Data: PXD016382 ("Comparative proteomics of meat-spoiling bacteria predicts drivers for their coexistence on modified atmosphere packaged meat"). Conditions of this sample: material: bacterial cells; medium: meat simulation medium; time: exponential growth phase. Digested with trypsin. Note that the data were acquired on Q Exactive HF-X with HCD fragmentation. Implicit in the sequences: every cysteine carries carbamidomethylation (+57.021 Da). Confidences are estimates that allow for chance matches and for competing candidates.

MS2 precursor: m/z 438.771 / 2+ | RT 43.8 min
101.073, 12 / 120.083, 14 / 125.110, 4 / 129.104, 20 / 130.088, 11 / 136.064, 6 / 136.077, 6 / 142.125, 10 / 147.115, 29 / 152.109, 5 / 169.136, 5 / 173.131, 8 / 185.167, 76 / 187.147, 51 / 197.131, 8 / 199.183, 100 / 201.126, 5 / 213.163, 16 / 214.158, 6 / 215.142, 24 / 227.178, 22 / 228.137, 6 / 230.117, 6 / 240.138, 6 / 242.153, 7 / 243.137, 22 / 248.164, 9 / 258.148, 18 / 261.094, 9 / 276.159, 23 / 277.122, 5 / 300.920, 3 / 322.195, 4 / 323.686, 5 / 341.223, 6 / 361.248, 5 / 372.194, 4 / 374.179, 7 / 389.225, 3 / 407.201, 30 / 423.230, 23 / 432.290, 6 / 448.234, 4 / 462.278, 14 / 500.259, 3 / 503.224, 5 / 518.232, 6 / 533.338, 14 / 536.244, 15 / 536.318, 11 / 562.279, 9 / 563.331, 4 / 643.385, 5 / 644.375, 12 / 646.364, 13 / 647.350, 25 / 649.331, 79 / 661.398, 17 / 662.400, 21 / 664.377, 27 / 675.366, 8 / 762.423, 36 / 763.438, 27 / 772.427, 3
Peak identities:
147.115 y1 +K
276.159 y2 +E
423.230 y3 +F
536.318 y4 +I
664.377 y5 +Q
763.438 y6 +V
213.163 b2 +LV
341.223 b3 +Q
129.104 y1-H2O
130.088 y1-NH3
258.148 y2-H2O
646.364 y5-H2O
647.350 y5-NH3
323.686 y5-H2O^2
185.167 a2
389.225 int QIF
101.073 imm Q
120.083 imm F
Top hit: LVQIFEK
Assignment confidence: 99%
Modified residues: none
Elemental formula: C42H69N9O11
Calculated mass: 875.5117 Da
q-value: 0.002
Protein: Cell division protein FtsA (ftsA, A0AAW8RCV2)
Order taken from the database: none